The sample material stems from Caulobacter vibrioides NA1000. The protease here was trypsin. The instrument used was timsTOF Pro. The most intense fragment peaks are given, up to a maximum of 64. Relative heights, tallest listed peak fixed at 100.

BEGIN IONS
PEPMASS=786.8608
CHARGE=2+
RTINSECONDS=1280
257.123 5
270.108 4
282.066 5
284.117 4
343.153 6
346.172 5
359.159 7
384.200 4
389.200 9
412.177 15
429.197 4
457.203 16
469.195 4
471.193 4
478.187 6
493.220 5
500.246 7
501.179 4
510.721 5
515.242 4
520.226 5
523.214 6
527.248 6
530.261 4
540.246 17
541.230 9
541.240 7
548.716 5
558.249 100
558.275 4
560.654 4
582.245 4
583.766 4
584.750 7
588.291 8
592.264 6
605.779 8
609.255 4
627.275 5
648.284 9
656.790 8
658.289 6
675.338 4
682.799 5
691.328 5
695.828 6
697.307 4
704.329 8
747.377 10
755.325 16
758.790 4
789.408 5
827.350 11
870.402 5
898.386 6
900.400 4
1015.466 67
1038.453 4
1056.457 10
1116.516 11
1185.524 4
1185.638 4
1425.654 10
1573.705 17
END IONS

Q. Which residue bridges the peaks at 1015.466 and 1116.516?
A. Gap 101.050: threonine (T), residue mass 101.048.

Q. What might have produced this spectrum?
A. AQEQTPGDASAQQLE
Confidence: near certain, 99%

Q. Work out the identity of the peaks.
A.
int(QQ) 257.123
int(PGD) 270.108
y3 389.200
b4 457.203
b5 558.249
y5 588.291
b8 827.350
b9 898.386
y9-H2O 900.400
y10 1015.466
b11-H2O 1038.453
b11 1056.457
y11 1116.516
b14 1425.654

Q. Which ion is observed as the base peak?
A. Assignment for m/z 558.249: b5, i.e. the first 5 residues (AQEQT), charge 1+.

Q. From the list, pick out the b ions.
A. b4, b5, b8, b9, b11 and b14.

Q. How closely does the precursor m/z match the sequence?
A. The m/z should be 786.8604 in theory, so the error is +0.4 ppm.